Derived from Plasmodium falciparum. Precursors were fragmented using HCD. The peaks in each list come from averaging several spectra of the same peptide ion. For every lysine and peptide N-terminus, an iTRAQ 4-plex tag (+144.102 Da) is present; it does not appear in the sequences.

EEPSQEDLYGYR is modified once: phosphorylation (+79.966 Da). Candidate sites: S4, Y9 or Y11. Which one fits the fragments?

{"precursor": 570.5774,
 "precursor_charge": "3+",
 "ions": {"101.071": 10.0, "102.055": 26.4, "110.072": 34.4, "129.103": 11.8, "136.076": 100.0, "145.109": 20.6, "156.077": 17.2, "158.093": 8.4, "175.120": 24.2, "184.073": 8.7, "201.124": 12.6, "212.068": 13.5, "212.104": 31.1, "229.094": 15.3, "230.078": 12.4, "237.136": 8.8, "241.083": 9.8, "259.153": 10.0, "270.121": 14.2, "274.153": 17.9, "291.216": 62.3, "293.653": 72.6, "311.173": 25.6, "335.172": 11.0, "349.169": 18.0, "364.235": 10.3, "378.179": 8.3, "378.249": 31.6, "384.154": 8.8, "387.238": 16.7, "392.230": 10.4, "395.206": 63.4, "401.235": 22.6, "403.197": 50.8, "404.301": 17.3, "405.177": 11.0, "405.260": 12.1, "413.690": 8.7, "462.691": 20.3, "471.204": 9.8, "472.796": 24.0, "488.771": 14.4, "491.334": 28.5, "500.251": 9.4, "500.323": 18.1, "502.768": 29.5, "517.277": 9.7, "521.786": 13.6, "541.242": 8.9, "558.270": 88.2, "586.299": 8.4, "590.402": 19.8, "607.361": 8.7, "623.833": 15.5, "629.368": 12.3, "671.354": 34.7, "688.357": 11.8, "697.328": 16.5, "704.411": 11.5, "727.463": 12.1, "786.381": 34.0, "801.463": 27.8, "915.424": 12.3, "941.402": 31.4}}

For y4 at 558.270, y5 at 671.354 and y6 at 786.381, S4 gives a match and placement on Y9 gives none. Looking at y3 at 395.206, y4 at 558.270 and y5 at 671.354, the match is with S4, not with Y11. S4 carries the modification: EEPS[+79.9663]QEDLYGYR.

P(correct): 99%
Fragment ions: 175.12 -> y1, 395.21 -> y3, 558.27 -> y4, 671.35 -> y5, 786.38 -> y6, 915.42 -> y7, 274.15 -> b1, 403.20 -> b2, 500.25 -> b3, 158.09 -> y1-NH3, 378.18 -> y3-NH3, 541.24 -> y4-NH3, 697.33 -> b5-H3PO4, 941.40 -> b7-H3PO4, 384.15 -> internal YGY, 101.07 -> immonium Q, 102.06 -> immonium E, 136.08 -> immonium Y, 145.11 -> cleaved tag